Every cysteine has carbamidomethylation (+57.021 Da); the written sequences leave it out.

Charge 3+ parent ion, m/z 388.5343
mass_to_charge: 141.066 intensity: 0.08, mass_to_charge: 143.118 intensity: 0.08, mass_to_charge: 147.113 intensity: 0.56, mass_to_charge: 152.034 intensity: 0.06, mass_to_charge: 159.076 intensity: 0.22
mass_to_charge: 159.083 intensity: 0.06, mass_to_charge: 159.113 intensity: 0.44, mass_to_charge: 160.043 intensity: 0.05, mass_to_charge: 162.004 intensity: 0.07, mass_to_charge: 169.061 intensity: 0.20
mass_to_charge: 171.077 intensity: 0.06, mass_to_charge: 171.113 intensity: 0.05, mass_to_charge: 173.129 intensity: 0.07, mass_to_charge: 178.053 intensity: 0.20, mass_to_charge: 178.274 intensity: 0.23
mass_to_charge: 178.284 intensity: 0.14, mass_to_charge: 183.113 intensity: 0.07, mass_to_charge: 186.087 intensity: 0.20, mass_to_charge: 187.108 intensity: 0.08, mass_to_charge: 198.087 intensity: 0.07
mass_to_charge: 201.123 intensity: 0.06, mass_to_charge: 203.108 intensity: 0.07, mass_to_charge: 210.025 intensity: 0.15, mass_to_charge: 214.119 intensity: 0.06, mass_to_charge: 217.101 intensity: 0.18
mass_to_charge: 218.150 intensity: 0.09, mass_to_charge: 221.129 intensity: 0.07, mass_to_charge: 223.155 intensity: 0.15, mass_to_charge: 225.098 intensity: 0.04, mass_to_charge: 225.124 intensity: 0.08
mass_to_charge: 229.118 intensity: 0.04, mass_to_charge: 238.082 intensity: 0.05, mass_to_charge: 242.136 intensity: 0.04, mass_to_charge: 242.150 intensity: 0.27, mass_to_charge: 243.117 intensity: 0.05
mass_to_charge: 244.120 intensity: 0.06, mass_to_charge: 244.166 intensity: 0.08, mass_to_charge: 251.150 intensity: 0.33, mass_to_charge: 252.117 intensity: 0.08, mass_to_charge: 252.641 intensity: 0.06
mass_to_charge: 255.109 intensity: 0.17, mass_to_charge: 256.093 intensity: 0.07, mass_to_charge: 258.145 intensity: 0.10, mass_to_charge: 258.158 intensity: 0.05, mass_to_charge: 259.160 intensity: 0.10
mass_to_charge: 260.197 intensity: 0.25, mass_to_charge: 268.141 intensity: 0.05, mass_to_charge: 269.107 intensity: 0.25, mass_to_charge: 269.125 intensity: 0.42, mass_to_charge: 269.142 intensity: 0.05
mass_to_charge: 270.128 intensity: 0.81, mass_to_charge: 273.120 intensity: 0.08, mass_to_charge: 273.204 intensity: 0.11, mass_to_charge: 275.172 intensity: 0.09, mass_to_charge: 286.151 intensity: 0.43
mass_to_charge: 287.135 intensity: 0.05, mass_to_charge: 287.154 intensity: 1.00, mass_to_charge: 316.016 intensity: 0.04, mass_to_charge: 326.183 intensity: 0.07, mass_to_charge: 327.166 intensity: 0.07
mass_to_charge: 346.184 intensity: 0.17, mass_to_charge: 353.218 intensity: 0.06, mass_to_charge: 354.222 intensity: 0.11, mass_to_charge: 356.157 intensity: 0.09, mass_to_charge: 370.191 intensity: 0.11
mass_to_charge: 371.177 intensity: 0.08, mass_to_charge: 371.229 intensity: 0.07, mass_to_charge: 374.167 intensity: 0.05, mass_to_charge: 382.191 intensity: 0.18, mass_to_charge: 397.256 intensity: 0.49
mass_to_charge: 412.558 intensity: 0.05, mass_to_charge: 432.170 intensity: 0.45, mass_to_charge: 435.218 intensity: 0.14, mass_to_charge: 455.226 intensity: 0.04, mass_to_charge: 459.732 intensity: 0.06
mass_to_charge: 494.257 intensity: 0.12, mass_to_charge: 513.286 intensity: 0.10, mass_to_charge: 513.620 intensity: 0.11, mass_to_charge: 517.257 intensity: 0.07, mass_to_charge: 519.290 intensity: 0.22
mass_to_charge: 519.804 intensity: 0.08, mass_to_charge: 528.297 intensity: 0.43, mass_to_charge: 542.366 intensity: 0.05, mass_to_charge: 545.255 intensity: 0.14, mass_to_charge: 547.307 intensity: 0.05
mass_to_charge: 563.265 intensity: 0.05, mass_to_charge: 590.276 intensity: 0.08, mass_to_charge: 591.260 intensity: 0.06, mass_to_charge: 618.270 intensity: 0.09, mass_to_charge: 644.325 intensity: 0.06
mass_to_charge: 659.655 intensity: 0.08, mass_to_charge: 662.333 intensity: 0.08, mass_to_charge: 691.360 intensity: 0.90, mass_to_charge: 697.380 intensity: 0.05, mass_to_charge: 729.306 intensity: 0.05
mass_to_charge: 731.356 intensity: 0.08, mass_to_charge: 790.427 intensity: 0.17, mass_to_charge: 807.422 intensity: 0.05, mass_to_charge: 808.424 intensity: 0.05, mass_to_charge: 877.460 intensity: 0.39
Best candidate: TGQSVYMHLK, probability 0.99
Modifications: none | Elemental formula: C51H82N14O15S | Matched intensity: 36% | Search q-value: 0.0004 | Neutral mass: 1162.581 Da | Residues whose order the peaks leave open: T1-G2
Fragment assignments: 147.113 -> y1 | 260.197 -> y2 | 397.256 -> y3 | 528.297 -> y4 | 691.360 -> y5 | 346.184 -> y5(2+) | 790.427 -> y6 | 877.460 -> y7 | 159.076 -> b2 | 287.135 -> b3 | 374.167 -> b4 | 494.257 -> y8-18(2+) | 141.066 -> b2-18 | 269.125 -> b3-18 | 356.157 -> b4-18 | 455.226 -> b5-18 | 255.109 -> int(GQS-18) | 273.120 -> int(GQS) | 382.191 -> int(MHL) | 432.170 -> int(YMH) | 545.255 -> int(YMHL)

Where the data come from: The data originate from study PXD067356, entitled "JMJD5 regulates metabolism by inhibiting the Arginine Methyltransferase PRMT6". The study's record names Homo sapiens and Mus musculus. Conditions of this sample: genotype: JMJD5 wild type. Protease for the digest: trypsin. Acquired on Orbitrap Fusion Lumos with HCD.